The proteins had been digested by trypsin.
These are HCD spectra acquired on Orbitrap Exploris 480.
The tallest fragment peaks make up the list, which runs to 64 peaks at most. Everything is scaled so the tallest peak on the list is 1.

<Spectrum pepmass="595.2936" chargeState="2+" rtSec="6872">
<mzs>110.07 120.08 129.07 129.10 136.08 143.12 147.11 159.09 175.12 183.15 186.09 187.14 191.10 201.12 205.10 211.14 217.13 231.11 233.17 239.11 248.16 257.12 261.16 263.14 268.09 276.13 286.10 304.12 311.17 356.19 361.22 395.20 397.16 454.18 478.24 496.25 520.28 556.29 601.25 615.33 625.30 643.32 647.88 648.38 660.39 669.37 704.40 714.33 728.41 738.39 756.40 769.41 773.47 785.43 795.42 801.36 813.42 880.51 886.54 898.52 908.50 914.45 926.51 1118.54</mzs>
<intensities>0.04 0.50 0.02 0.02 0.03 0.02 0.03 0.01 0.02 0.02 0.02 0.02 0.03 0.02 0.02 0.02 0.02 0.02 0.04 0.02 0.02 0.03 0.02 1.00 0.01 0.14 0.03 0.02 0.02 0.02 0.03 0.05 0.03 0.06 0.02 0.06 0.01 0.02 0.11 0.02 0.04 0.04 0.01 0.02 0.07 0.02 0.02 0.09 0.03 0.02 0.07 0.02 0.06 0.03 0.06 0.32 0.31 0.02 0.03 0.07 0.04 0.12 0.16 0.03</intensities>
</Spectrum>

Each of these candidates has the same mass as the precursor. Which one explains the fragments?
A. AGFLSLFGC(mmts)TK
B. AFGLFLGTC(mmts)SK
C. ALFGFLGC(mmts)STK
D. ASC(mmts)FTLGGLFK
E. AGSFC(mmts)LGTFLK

AGFLSLFGC(mmts)TK (A). Compare the matched b and y ions: 11 for A, 5 for B, 4 for C, 3 for D and 3 for E.

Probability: 99%
Marked peaks: 120.08 [F immonium], 129.07 [b2], 129.10 [y1-H2O], 147.11 [y1], 248.16 [y2], 276.13 [b3], 397.16 [y3], 454.18 [y4], 601.25 [y5], 714.33 [y6], 801.36 [y7], 914.45 [y8], 1118.54 [y10]